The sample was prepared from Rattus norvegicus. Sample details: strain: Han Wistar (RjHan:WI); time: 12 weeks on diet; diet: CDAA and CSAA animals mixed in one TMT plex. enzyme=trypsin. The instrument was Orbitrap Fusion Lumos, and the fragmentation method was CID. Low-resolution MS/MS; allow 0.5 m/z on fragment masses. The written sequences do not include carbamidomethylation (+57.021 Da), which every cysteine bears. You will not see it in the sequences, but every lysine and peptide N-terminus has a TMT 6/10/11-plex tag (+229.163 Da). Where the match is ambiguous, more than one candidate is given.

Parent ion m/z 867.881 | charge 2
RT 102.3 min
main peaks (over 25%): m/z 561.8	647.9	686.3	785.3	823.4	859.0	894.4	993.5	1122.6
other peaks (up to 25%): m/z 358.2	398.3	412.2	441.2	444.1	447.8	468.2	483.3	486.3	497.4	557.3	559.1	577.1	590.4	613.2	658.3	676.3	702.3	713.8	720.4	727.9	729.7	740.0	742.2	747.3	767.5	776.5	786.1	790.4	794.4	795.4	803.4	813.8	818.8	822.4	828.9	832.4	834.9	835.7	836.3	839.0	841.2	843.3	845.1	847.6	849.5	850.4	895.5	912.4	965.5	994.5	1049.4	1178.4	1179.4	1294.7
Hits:
1. QQAEHAVEGDCDF	0.99
Elemental formula: C69[13C]4H108N19[15N]O27S
Monoisotopic mass: 1733.7518 Da
Matched intensity: 69%
Bonds covered: 11 of 12
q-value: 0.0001
Protein: Alpha-2-HS-glycoprotein (Ahsg, P24090)
Taxon: Rattus norvegicus
Precursor neutral mass: 1733.747 Da
Order not fixed by the main ion series: G9-D10
Peak labels: 785.3: b12++ | 993.5: b7 | 823.4: b5 | 894.4: b6 | 1122.6: b8 | 647.9: b10++ | 686.3: b4 | 859.0: parent-H2O++ | 561.8: b8++ | 841.2: y7 | 742.2: y6 | 1049.4: y9 | 1294.7: b10 | 727.9: b11++ | 497.4: b7++ | 557.3: b3 | 912.4: y8 | 468.2: b2-H2O | 441.2: y3 | 486.3: b2 | 613.2: y5 | 658.3: a4 | 895.5: b6 13C | 994.5: b7 13C | 358.2: b1 | 1178.4: y10 | 965.5: a7